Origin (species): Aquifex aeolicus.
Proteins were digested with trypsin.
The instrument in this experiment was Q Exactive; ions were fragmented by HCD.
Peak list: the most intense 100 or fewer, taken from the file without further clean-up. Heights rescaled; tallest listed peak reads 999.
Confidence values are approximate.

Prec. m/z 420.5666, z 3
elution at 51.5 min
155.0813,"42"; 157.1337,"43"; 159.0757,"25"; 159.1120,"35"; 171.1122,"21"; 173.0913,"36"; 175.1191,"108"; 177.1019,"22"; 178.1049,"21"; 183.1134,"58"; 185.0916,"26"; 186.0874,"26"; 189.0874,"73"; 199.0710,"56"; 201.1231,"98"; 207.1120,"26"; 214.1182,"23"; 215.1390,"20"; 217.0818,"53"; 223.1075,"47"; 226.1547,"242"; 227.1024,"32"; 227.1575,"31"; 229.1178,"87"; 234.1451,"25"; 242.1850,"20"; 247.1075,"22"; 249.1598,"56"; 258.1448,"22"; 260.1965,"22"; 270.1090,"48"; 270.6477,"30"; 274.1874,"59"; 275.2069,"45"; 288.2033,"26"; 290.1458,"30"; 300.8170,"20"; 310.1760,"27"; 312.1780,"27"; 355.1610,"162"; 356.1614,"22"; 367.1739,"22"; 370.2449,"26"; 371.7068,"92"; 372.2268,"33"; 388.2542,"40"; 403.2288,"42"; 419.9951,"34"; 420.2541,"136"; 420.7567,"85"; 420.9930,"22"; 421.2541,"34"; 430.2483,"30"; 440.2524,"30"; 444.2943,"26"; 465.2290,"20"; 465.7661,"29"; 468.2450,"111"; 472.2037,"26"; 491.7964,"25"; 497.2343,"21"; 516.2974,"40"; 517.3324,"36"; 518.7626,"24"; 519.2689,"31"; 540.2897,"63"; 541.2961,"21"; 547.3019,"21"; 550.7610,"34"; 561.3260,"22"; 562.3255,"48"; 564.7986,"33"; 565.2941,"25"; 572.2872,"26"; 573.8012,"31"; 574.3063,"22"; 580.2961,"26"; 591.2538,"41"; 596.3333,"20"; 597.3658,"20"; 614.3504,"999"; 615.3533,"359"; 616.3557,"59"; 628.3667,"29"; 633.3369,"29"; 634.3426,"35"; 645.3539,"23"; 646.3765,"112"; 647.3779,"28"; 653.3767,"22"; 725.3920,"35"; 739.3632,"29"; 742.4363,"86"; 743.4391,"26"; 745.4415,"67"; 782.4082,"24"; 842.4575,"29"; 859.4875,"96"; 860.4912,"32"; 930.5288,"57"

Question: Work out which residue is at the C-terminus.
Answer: That is lysine (K).

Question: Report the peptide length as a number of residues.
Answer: It contains 11 residues.

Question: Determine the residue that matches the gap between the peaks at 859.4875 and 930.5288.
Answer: The gap amounts to 71.0413; the matching residue is alanine (A) at residue mass 71.0371.

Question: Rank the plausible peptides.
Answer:
1. LDTANVEEIKK (99%)

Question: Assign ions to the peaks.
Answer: {"201.12": "a2", "229.12": "b2", "275.21": "y2", "430.25": "y7++", "465.77": "y8++", "497.23": "b5-H2O", "516.30": "y9++", "517.33": "y4", "564.80": "y10-H2O++", "573.80": "y10++", "574.31": "y10++ 13C", "628.37": "y5-H2O", "646.38": "y5", "647.38": "y5 13C", "745.44": "y6", "842.46": "y7-NH3", "859.49": "y7", "860.49": "y7 13C", "930.53": "y8"}

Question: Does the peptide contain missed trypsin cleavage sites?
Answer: 1 altogether: after K10.

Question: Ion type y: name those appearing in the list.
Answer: y2, y4, y5, y6, y7, y8, y9 and y10.